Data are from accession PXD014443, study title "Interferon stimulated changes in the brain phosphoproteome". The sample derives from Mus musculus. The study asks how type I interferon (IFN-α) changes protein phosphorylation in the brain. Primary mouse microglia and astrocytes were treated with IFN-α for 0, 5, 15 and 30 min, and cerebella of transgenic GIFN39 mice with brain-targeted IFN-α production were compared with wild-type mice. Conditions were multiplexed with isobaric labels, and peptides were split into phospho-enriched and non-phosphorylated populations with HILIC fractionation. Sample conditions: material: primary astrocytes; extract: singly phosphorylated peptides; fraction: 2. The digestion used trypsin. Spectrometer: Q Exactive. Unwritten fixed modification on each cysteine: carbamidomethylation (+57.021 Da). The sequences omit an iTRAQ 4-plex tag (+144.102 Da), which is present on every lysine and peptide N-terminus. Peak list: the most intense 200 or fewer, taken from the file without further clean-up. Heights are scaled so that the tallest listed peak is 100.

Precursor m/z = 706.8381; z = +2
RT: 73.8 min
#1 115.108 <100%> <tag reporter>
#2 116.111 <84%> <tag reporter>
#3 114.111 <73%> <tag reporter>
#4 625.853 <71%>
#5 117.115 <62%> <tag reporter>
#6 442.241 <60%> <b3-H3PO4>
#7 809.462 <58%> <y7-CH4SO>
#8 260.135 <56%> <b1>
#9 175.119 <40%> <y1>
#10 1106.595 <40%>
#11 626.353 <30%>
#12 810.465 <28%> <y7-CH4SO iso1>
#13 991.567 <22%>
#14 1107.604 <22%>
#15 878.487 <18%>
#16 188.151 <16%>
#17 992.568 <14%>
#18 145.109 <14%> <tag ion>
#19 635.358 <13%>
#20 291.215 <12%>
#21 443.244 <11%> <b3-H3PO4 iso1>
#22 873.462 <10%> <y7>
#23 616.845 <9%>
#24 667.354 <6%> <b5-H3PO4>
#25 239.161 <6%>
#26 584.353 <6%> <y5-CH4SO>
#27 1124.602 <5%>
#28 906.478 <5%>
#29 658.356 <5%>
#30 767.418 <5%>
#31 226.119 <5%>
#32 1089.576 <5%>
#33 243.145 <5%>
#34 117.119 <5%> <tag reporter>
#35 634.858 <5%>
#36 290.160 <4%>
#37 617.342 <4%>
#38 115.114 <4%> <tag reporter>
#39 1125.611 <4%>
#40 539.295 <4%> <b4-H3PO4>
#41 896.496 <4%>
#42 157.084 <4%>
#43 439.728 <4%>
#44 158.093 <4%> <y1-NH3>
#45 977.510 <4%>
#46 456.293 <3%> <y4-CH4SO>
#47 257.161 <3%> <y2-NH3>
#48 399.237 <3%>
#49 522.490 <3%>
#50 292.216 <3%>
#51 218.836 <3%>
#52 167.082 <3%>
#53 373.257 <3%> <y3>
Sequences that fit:
* DLS(ph)PQQM(ox)VVR, probability 99%
Elemental formula: C53[13C]3H98N16[15N]O21PS
Calculated mass: 1411.6653 Da
Error: -2.5 ppm
Matched intensity: 64%
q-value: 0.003
Protein match: Histidine--tRNA ligase, mitochondrial (Hars2, Q99KK9)
Species: Mus musculus
Measured neutral mass: 1411.662 Da
Residues whose order the peaks leave open: L2-S3, P4-M7